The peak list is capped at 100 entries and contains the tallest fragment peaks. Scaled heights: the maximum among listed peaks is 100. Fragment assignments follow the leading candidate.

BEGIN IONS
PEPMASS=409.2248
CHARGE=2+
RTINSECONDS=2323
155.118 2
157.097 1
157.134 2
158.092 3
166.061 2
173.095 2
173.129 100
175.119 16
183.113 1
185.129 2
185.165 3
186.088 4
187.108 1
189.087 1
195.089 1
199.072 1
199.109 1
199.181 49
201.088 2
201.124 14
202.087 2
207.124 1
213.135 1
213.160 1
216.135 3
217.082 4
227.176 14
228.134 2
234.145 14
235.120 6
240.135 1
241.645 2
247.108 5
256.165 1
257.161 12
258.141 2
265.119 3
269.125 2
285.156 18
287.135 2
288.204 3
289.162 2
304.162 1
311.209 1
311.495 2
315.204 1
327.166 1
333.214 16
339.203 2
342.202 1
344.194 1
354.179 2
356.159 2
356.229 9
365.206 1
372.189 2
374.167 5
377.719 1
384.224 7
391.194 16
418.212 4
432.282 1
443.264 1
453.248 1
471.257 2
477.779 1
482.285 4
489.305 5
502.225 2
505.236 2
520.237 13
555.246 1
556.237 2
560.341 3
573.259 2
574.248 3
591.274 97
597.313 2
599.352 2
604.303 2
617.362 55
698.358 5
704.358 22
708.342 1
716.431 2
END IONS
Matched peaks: 175.12 = y1 +R, 304.16 = y2 +E, 391.19 = y3 +S, 520.24 = y4 +E, 591.27 = y5 +A, 704.36 = y6 +L, 227.18 = b2 +LL, 158.09 = y1-NH3, 287.14 = y2-NH3, 374.17 = y3-NH3, 502.23 = y4-H2O, 573.26 = y5-H2O, 574.25 = y5-NH3, 199.18 = a2
Possible peptides:
1) LLAESER, secure
Monoisotopic mass: 816.4341 Da
Precursor error: +1.1 ppm
Protein: Phasin domain-containing protein (SPO0412, Q5LWD0)
Residues: 51-57
Taxon: Ruegeria pomeroyi
Residues whose order the peaks leave open: none
Looks chimeric with: TVGAGVVSK (2+, m/z 409.24): 201.12 = b2, 234.15 = y2, 333.21 = y3, 432.28 = y4, 489.31 = y5, 560.34 = y6, 617.36 = y7, 716.43 = y8

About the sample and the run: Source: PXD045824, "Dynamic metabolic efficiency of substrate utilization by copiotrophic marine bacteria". Species listed for the study: Alteromonas macleodii and Ruegeria pomeroyi DSS-3. Sample conditions: strain: DSS-3; material: cells; medium: acetate. Digestion: trypsin. The measurements were made on Orbitrap Fusion.